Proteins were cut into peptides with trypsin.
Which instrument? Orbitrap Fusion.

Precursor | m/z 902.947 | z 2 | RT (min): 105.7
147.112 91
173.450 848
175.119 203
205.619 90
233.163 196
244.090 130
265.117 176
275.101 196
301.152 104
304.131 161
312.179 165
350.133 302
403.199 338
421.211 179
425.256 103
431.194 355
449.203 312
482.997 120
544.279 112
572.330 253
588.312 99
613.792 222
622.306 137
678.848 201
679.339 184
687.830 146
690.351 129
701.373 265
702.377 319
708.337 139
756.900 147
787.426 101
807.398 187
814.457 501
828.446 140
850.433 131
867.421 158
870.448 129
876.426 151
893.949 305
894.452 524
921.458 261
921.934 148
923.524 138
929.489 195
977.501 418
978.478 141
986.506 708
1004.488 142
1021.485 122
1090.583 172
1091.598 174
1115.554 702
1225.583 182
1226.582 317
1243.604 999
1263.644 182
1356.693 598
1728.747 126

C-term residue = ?
Arginine (R).

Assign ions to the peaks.
mz,ion
175.119,y1
312.179,y2
425.256,y3
572.330,y4
701.373,y5
814.457,y6
929.489,y7
986.506,y8
1115.554,y9
1243.604,y10
622.306,y10²⁺
1356.693,y11
678.848,y11²⁺
756.900,y13²⁺
350.133,b3
449.203,b4
690.351,b6
1225.583,y10-H2O
1226.582,y10-NH3
613.792,y10-NH3²⁺
275.101,b2-H2O
431.194,b4-H2O
544.279,b5-H2O
265.117,a2
421.211,a4
893.949,p-H2O²⁺
894.452,p-H2O²⁺ 13C

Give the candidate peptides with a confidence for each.
#1 EYGVIQEGDIEFLHR [confident]

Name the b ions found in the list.
b3, b4 and b6.

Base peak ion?
The peak at m/z 1243.604 is the ion y10, which here means the last 10 residues (QEGDIEFLHR), charge 1+.

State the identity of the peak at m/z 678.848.
The ion y11²⁺ gives the peak at m/z 678.848; it corresponds to the last 11 residues (IQEGDIEFLHR), charge 2+.